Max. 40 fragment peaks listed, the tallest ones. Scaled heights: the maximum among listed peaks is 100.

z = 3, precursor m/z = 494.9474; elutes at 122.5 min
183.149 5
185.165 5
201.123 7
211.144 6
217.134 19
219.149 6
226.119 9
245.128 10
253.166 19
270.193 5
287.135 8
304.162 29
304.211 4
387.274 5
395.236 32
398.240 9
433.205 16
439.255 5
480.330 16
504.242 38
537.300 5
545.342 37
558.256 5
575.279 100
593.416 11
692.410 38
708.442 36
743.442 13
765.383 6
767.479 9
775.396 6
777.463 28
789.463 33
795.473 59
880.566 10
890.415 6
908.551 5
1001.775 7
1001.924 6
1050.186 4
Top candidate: LRPLLDSIAAEER
Confidence: very high, 99%
Mods: none; Molecular formula: C64H111N19O21; Calculated mass: 1481.8202 Da; Explained intensity: 65%; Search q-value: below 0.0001; Precursor neutral mass: 1481.820 Da
Fragment ions: 183.149: internal PL-CO | 201.123: internal SI | 211.144: internal PL | 253.166: b2-NH3 | 270.193: b2 | 287.135: y2-NH3 | 304.162: y2 | 398.240: b7²⁺ | 433.205: y3 | 439.255: internal PLLD | 480.330: b4 | 504.242: y4 | 558.256: y5-NH3 | 575.279: y5 | 593.416: b5 | 708.442: b6 | 767.479: a7 | 775.396: y7 | 777.463: b7-H2O | 795.473: b7 | 880.566: a8 | 890.415: y8 | 908.551: b8

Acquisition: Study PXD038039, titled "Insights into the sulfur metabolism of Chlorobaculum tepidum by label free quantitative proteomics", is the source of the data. Organism(s): Chlorobaculum tepidum TLS. Conditions of this sample: material: whole cell lysate; time: 40 hours post incubation. Protein digestion was performed with trypsin. Fragmentation was done with HCD.